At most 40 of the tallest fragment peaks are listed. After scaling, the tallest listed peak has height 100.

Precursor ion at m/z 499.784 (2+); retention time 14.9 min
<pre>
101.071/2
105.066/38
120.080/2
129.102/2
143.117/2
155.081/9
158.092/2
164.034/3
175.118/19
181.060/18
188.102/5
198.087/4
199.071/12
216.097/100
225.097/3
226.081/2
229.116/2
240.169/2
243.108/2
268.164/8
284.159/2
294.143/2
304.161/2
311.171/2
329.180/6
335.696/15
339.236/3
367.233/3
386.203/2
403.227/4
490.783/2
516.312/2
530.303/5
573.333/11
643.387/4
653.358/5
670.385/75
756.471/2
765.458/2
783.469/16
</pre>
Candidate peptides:
  SQLPGIVER (0.99)
Theoretical neutral mass: 997.5556 Da; Cleavages seen: 7 of 8; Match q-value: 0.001; Neutral mass: 997.553 Da
Annotated peaks: {"101.071": "imm Q", "155.081": "internal-PG", "158.092": "y1-NH3", "175.118": "y1", "188.102": "a2", "198.087": "b2-H2O", "199.071": "b2-NH3", "216.097": "b2", "229.116": "internal-VE", "268.164": "internal-LPG", "304.161": "y2", "311.171": "b3-H2O", "329.180": "b3", "335.696": "y6 2+", "367.233": "internal-PGIV", "386.203": "y3-NH3", "403.227": "y3", "516.312": "y4", "573.333": "y5", "653.358": "y6-NH3", "670.385": "y6", "765.458": "y7-H2O", "783.469": "y7"}

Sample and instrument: For digestion, trypsin was used. Acquired on Q Exactive HF with HCD.